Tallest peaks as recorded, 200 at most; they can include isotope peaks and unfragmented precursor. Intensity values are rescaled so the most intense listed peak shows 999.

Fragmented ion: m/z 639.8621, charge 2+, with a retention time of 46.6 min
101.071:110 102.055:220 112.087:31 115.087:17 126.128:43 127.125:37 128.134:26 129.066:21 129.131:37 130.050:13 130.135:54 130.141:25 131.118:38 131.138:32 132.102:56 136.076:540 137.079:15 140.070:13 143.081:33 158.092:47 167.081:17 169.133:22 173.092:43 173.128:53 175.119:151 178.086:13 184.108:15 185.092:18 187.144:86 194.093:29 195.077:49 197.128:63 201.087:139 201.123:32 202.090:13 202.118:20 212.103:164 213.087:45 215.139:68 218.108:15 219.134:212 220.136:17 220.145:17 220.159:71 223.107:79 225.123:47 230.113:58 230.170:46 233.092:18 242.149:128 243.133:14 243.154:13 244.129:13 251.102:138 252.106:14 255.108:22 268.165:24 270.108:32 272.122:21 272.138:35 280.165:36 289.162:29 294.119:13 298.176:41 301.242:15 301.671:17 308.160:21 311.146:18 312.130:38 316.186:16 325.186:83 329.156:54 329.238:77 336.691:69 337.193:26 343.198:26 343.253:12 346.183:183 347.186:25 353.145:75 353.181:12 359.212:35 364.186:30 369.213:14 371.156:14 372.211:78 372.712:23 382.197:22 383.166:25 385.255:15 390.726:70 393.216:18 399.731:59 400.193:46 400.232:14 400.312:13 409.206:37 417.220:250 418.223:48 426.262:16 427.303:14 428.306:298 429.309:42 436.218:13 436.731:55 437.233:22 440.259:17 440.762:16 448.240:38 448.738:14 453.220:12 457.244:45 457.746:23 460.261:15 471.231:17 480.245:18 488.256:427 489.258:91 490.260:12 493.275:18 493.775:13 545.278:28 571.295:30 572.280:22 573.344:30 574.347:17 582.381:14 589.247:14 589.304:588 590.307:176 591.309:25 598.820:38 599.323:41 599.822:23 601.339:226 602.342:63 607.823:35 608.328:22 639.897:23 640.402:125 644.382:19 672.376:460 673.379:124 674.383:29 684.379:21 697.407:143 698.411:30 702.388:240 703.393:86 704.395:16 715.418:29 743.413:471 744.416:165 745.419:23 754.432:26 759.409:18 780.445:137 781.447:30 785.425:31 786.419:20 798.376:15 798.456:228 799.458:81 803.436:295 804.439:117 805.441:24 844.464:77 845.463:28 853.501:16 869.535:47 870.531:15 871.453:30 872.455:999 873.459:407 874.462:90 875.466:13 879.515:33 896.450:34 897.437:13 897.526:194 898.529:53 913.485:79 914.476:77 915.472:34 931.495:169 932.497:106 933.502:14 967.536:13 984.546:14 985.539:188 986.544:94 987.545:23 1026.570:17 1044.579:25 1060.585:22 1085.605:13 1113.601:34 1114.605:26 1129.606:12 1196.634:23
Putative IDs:
#1 [TMT6plex]-VVPGDTVYSL, probability 99%
Modified residues: a TMT 6/10/11-plex tag on the N-terminus | Calculated monoisotopic mass: 1277.7070 Da | Share of listed intensity explained: 19% | Cleavages seen: 8 of 9 | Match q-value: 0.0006 | Source protein: ACT domain-containing protein (DQK91_07130, A0A6P1ZK42)
Annotated peaks: 136.076 -> imm. Y | 428.306 -> b2 | 798.456 -> b6 | 219.134 -> y2 | 897.526 -> b7 | 697.407 -> b5 | 780.445 -> b6-H2O | 799.458 -> b6 M+1 | 329.238 -> b1 | 132.102 -> y1 | 130.135 -> reporter | 898.529 -> b7 M+1 | 230.170 -> whole tag | 126.128 -> reporter | 429.309 -> b2 M+1 | 127.125 -> reporter | 129.131 -> reporter | 879.515 -> b7-H2O | 131.138 -> reporter | 201.123 -> y2-H2O | 781.447 -> b6-H2O M+1 | 364.186 -> y3-H2O | 698.411 -> b5 M+1 | 128.134 -> reporter | 130.141 -> reporter | 382.197 -> y3 | 1060.585 -> b8 | 220.136 -> y2 M+1 | 137.079 -> imm. Y M+1 | 301.242 -> a1 | 582.381 -> b4 | 400.312 -> a2 | 1129.606 -> b9-H2O
Another precursor seems to contribute: [TMT6plex]-EEIAAEIQTLTAAGNR [z=3] - 175.119 -> y1 | 289.162 -> y2 | 346.183 -> y3 | 417.220 -> y4 | 488.256 -> b2 | 589.304 -> y6 | 601.339 -> b3 | 672.376 -> b4 | 702.388 -> y7 | 743.413 -> b5 | 803.436 -> y8 | 872.455 -> b6 | 931.495 -> y9 | 985.539 -> b7 | 1044.579 -> y10 | 1113.601 -> b8

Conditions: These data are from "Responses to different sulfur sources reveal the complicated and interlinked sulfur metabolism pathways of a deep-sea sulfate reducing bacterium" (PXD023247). Derived from Oceanidesulfovibrio marinus. Sample conditions: run type: fraction series; strain: CS1; material: cells. The proteins were cleaved with trypsin. Instrument and fragmentation method: Q Exactive Plus, HCD.